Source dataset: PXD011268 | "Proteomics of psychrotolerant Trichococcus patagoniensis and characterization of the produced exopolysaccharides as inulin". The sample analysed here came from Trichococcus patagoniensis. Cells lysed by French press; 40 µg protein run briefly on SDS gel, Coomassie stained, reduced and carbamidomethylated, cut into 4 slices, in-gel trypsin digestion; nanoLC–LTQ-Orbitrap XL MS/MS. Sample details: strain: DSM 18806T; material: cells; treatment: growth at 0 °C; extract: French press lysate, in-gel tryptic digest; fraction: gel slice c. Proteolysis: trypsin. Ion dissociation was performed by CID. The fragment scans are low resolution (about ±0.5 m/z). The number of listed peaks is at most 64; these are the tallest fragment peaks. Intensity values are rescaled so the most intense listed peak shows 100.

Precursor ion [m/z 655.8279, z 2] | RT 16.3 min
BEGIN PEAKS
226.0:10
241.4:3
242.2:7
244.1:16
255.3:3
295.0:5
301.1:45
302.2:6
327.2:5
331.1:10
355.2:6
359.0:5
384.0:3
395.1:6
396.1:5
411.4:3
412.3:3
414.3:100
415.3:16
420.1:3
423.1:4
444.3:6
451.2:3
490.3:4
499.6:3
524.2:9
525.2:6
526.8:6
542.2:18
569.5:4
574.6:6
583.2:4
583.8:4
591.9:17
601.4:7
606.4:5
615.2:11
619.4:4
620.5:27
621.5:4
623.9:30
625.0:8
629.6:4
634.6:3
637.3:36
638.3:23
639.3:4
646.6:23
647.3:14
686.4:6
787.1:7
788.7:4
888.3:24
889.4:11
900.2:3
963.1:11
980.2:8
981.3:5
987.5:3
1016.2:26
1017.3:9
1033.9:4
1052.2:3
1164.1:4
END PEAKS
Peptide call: M(+15.99)M(+15.99)QTTNQIALK
Match confidence: near certain
Modified residues: oxidation on M1 and oxidation on M2; Formula: C53H95N15O19S2; Matched intensity: 22%; Backbone bonds with an ion: 6 of 10; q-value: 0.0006; From protein: Aspartate carbamoyltransferase (pyrB, A0A2T5IL26); Order not fixed by the main ion series: N6-Q7, A9-K11
Peak identities: b2 295.0, y3 331.1, a3 395.1, b3 423.1, y4 444.3, b4 524.2, parent-18^2 646.6, y6 686.4, y8 888.3, y8+i 889.4, b8 980.2, b8+i 981.3, y9 1016.2, y9+i 1017.3